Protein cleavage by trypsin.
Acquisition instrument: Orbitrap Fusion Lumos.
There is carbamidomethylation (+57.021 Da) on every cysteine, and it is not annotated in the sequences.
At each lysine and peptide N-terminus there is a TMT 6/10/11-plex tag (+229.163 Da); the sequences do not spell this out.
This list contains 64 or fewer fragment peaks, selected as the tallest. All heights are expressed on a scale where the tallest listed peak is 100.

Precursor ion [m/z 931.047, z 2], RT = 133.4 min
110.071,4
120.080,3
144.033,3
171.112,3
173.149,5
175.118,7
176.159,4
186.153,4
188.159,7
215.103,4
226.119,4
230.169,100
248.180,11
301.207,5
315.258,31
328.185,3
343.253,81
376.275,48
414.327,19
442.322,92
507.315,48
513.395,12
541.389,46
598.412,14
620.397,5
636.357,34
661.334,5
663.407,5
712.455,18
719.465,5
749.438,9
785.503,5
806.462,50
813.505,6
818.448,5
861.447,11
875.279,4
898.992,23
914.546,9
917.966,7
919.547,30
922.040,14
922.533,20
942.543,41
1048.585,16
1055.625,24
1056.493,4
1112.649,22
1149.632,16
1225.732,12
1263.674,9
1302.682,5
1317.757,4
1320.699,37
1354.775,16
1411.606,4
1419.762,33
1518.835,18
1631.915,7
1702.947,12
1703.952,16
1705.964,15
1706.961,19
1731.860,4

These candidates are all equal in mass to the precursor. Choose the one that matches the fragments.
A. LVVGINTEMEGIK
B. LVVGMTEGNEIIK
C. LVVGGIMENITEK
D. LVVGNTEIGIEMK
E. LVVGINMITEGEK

LVVGNTEIGIEMK, labeled D. Compare the matched b and y ions: 11 for A, 9 for B, 9 for C, 23 for D and 9 for E.

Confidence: 99%
Identified fragments: 376.28 [y1] | 507.32 [y2] | 636.36 [y3] | 749.44 [y4] | 806.46 [y5] | 919.55 [y6] | 1048.59 [y7] | 1149.63 [y8] | 1263.67 [y9] | 1320.70 [y10] | 1419.76 [y11] | 1518.84 [y12] | 343.25 [b1] | 442.32 [b2] | 541.39 [b3] | 598.41 [b4] | 712.46 [b5] | 813.51 [b6] | 942.54 [b7] | 1055.63 [b8] | 1112.65 [b9] | 1225.73 [b10] | 1354.78 [b11] | 1302.68 [y10-H2O] | 315.26 [a1] | 414.33 [a2] | 513.40 [a3] | 785.50 [a6] | 914.55 [a7] | 922.04 [prec-H2O 2+] | 922.53 [prec-NH3 2+] | 171.11 [internal IG] | 230.17 [tag ion]